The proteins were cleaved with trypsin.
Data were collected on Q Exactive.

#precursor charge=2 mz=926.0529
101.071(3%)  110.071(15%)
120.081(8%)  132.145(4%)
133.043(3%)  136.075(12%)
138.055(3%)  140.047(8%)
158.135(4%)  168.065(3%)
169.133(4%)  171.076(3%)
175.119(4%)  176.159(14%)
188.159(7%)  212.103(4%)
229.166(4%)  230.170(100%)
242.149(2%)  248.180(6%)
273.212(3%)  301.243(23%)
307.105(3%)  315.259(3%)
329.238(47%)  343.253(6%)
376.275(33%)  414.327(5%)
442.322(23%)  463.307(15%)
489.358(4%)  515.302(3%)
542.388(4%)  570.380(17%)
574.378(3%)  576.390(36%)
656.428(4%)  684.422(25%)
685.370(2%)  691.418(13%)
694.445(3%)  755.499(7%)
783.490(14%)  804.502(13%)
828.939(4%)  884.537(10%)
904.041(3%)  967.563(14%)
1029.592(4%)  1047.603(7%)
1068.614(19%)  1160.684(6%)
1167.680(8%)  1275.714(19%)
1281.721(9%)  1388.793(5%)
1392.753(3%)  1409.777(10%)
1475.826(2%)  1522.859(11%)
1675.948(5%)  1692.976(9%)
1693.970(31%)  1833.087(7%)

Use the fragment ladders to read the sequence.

With m/z 926.0529 and charge 2+, the precursor has a neutral mass of 1850.091 Da.

We read the y series from the C-terminus, starting from water plus a proton (19.018):
y1 376.275: +357.257 = K(+229.16)
y2 463.307: +87.032 = S
y3 576.390: +113.083 = L/I
y4 691.418: +115.028 = D
y5 804.502: +113.084 = L/I
y6 967.563: +163.061 = Y
y7 1068.614: +101.051 = T
y8 1167.680: +99.066 = V
y9 1281.721: +114.041 = N
y10 1409.777: +128.056 = Q
y11 1522.859: +113.082 = L/I
Spacing between the final y ion and MH+: 328.24 = V with the terminal +229.16

b series, N-terminal residue first, counted from a proton (1.007):
b1 329.238: +328.231 = V with the terminal +229.16
b2 442.322: +113.084 = L/I
b3 570.380: +128.058 = Q
b4 684.422: +114.042 = N
b5 783.490: +99.068 = V
b6 884.537: +101.047 = T
b7 1047.603: +163.066 = Y
b8 1160.684: +113.081 = L/I
b9 1275.714: +115.030 = D
b10 1388.793: +113.079 = L/I
b11 1475.826: +87.033 = S
What is left from the last b ion to MH+ less water: 357.26 = K(+229.16)

[TMT6plex]-VIQNVTYLDLSK[TMT6plex], calculated mass 1850.092 Da, is the peptide that was matched. The steps do not tell L from I, so the letters chosen there are not shown by the ladders.

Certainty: secure
Interpreted peaks:
immonium Q	101.07
immonium Y	136.08
intact tag	230.17
internal IQ	242.15
a1	301.24
b1	329.24
y1	376.28
a2	414.33
b2	442.32
y2	463.31
a3	542.39
b3	570.38
y3	576.39
a4	656.43
b4	684.42
y4	691.42
a5	755.50
b5	783.49
y5	804.50
b6	884.54
y6	967.56
b7-H2O	1029.59
b7	1047.60
y7	1068.61
b8	1160.68
y8	1167.68
b9	1275.71
y9	1281.72
b10	1388.79
y10-NH3	1392.75
y10	1409.78
b11	1475.83
y11	1522.86